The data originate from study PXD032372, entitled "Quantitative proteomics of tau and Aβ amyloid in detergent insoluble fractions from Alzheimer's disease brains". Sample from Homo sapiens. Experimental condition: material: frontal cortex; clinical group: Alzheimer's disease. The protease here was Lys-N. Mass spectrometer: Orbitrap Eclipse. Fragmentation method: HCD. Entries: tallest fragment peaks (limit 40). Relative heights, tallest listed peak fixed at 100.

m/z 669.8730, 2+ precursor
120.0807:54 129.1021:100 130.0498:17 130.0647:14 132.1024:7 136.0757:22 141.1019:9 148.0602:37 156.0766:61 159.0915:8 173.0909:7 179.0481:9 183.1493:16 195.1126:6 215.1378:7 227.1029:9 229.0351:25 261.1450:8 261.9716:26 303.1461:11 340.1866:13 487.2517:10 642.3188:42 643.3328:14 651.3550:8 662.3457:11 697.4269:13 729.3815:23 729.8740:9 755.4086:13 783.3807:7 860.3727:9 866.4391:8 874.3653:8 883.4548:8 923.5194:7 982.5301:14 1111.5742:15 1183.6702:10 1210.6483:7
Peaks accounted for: 156.0766: y1; 120.0807: imm(F); 642.3188: y5; 1111.5742: y9; 982.5301: y8; 755.4086: y6; 697.4269: b6; 340.1866: b3-NH3; 303.1461: y2; 1183.6702: b10; 487.2517: int PELF; 883.4548: y7; 866.4391: y7-NH3; 923.5194: b8; 1210.6483: y10
Possible sequences:
1. KVEVQLPELFH, very high
Mods: none; Calculated monoisotopic mass: 1337.7343 Da; Precursor error: -2.2 ppm; Organism: Homo sapiens; Observed mass: 1337.731 Da; Order not fixed by the main ion series: P7-E8